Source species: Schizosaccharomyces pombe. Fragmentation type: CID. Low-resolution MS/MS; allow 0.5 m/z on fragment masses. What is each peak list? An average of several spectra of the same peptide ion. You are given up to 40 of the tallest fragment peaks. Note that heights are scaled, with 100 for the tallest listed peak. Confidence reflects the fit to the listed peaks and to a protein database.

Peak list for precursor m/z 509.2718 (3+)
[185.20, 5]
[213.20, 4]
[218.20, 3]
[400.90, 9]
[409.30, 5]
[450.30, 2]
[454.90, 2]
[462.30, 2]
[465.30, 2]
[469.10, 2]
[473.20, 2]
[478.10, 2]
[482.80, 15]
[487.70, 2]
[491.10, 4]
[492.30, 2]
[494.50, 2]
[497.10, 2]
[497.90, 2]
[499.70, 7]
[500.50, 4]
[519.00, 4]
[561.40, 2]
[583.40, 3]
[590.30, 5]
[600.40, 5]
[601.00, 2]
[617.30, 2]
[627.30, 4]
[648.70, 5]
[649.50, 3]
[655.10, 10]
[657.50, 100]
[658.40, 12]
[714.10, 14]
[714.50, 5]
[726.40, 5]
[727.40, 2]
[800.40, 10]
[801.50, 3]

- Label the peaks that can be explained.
  185.20 [a2]; 213.20 [b2]; 218.20 [y2]; 400.90 [y7++ or y10+++]; 519.00 [y9++]; 590.30 [y5]; 600.40 [y10++]; 627.30 [b5]; 655.10 [b11++]; 657.50 [y11++]; 714.10 [y12++]; 726.40 [b6]; 727.40 [b6 M+1]; 800.40 [y7]; 801.50 [y7 M+1]

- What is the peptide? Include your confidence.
  1. VLNYHVPIQEDAK (confidence 99%)